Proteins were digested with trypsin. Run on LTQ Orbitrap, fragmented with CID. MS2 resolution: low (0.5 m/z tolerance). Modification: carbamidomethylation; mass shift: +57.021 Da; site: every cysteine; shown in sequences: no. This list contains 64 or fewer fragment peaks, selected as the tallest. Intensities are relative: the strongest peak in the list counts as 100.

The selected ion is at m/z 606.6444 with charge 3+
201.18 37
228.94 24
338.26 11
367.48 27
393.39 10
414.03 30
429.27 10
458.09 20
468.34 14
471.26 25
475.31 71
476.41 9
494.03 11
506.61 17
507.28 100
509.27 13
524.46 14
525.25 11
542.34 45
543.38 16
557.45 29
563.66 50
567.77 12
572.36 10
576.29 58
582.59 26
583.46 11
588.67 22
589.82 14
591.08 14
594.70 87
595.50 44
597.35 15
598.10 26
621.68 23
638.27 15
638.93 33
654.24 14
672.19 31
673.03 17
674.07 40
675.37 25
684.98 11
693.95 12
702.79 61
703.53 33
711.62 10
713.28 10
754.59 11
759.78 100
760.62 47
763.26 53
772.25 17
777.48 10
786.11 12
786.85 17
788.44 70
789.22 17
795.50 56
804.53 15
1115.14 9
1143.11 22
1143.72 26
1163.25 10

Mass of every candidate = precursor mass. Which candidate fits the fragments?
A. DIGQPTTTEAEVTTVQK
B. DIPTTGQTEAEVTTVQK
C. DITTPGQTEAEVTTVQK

A.

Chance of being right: 99%
Interpreted peaks:
ion	m/z
a2	201.18
b2	228.94
y6++	338.26
b4	414.03
y4	475.31
y4 isotope	476.41
b11++	572.36
y5	576.29
b12++	621.68
y12++	654.24
b13++	672.19
y6	675.37
y13++	702.79
b7	713.28
b15++	772.25
y15++	795.50
y7	804.53